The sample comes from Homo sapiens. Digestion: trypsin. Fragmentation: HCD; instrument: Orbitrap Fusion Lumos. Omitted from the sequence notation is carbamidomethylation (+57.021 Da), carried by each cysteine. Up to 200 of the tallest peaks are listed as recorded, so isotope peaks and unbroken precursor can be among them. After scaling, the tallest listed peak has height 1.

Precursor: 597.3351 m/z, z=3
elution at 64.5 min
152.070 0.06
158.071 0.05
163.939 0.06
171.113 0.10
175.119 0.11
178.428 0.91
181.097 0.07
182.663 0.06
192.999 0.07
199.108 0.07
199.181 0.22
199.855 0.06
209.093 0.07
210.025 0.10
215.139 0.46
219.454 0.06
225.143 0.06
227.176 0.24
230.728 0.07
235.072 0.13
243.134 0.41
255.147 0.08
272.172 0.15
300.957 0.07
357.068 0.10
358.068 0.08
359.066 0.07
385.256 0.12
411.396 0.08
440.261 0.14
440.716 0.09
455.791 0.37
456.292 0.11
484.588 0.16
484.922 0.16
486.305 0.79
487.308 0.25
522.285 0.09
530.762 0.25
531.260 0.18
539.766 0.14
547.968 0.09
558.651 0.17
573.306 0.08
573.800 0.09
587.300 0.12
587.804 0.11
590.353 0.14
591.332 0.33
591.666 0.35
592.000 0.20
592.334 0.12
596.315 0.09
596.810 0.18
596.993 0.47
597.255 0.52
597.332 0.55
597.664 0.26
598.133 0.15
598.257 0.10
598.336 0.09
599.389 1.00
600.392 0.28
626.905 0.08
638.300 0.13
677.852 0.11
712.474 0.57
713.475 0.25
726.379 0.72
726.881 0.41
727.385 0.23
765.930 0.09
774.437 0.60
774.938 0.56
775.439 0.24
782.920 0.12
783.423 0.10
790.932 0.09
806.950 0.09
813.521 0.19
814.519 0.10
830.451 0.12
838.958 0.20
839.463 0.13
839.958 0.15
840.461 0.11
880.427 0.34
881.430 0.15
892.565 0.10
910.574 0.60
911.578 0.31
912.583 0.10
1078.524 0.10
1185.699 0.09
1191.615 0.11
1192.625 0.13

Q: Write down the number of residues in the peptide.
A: 15 amino acid residues.

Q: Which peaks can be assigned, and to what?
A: 175.12 = y1 +R; 272.17 = y2 +P; 385.26 = y3 +L; 486.31 = y4 +T; 599.39 = y5 +L; 712.47 = y6 +L; 813.52 = y7 +T; 910.57 = y8 +P; 455.79 = y8++; 1185.70 = y10 +FQ; 774.44 = y13++ +M(ox)SK; 838.96 = y14++ +E; 243.13 = b2 +LE; 880.43 = b7; 440.72 = b7++; 1078.52 = b9 +PT; 539.77 = b9++; 1191.62 = b10 +L; 255.15 = y2-NH3; 892.57 = y8-H2O; 765.93 = y13-NH3++; 830.45 = y14-NH3++; 530.76 = b9-H2O++; 587.30 = b10-H2O++; 215.14 = a2; 591.33 = prec-H2O+++; 597.33 = prec+++; 171.11 = int PT-CO; 181.10 = int PT-H2O; 199.11 = int PT; 199.18 = int LL-CO; 227.18 = int LL; 456.29 = y8++ iso1; 487.31 = y4 iso1; 531.26 = b9-H2O++ iso1; 587.80 = b10-H2O++ iso1; 591.67 = prec-H2O+++ iso1; 592.00 = prec-H2O+++ iso2; 592.33 = prec-H2O+++ iso3; 597.66 = prec+++ iso1; 600.39 = y5 iso1; 713.48 = y6 iso1; 774.94 = y13++ iso1; 775.44 = y13++ iso2; 814.52 = y7 iso1; 839.46 = y14++ iso1; 839.96 = y14++ iso2; 840.46 = y14++ iso3; 881.43 = b7 iso1; 911.58 = y8 iso1; 912.58 = y8 iso2; 1192.63 = b10 iso1

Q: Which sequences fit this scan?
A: LEM(ox)SKFQPTLLTLPR (very high)

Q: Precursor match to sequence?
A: +1.5 ppm, based on a calculated m/z of 597.3342.

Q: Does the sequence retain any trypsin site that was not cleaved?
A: Total missed: 1 (after K5).

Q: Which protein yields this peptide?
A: Plasma protease C1 inhibitor (SERPING1, P05155), residues 386 to 400.

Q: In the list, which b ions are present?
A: b2, b7, b9 and b10.